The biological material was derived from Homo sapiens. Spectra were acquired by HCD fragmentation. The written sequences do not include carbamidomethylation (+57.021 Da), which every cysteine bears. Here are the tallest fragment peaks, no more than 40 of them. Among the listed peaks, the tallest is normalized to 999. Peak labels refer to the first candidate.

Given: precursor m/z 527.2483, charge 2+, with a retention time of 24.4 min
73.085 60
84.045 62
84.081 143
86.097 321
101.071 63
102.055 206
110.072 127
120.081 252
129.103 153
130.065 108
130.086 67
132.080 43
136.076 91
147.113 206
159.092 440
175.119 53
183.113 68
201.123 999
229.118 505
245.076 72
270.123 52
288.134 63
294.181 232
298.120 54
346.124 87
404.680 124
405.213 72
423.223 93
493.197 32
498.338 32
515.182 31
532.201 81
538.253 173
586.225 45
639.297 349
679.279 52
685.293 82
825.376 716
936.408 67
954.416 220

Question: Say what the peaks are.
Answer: 147.113 [y1+ +K], 294.181 [y2+ +F], 423.223 [y3+ +E], 538.253 [y4+ +D], 639.297 [y5+ +T], 825.376 [y6+ +W], 954.416 [y7+ +E], 229.118 [b2+ +VE], 129.103 [y1-H2O+], 130.086 [y1-NH3+], 405.213 [y3-H2O+], 404.680 [y6-NH3++], 936.408 [y7-H2O+], 201.123 [a2+], 245.076 [internal-DE], 270.123 [internal-WT-H2O], 288.134 [internal-WT], 346.124 [internal-TDE], 532.201 [internal-EWTD], 84.045 [Imm-E-H2O], 84.081 [Imm-K-NH3], 102.055 [Imm-E], 120.081 [Imm-F], 159.092 [Imm-W]

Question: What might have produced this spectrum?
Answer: VEWTDEFK
Assignment confidence: very strong

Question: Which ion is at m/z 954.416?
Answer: m/z 954.416 is y7+: the last 7 residues (EWTDEFK), charge 1+.

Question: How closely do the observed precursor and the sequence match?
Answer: m/z (calc) = 527.2480; error = +0.5 ppm.

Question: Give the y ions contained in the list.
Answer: y1, y2, y3, y4, y5, y6 and y7.

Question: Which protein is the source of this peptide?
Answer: Signal transducing adapter molecule 1 (STAM, Q92783), residues 113 to 120.